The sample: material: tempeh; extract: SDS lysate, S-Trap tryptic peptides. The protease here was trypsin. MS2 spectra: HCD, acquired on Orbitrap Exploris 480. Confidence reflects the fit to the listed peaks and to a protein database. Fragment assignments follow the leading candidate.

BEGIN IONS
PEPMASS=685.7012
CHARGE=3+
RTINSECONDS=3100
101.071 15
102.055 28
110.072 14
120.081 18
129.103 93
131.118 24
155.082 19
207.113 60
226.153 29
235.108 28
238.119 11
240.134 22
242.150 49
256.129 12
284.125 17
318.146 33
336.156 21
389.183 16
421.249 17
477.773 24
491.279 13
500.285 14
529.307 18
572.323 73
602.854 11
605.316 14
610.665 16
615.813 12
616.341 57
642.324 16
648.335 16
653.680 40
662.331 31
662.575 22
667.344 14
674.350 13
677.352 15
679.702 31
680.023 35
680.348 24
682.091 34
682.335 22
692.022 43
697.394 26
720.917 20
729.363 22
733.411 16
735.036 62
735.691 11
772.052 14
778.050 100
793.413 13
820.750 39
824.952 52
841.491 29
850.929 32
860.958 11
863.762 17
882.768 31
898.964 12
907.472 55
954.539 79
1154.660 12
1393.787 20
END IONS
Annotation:
101.071	Q immonium
120.081	F immonium
129.103	y1-H2O+
207.113	a2+
235.108	b2+
238.119	internal-APS-H2O
240.134	internal-APA
256.129	internal-APS
318.146	b3-H2O+
336.156	b3+
389.183	b4-H2O+
477.773	y9++
679.702	p-H2O+++
680.023	p-NH3+++
697.394	y14++
824.952	y17++
954.539	y9+
1154.660	y11+
1393.787	y14+
Candidate sequences:
1. SFTAPSAPAATVPQSAQAPKK, 0.90
Modified residues: none | Elemental formula: C91H147N25O29 | Theoretical neutral mass: 2054.0797 Da | Explained intensity: 34% | Backbone bonds with an ion: 6 of 20 | Stretches of unproven order: S1-F2, P5-A7, P8-A10, T11-V12, P13-K21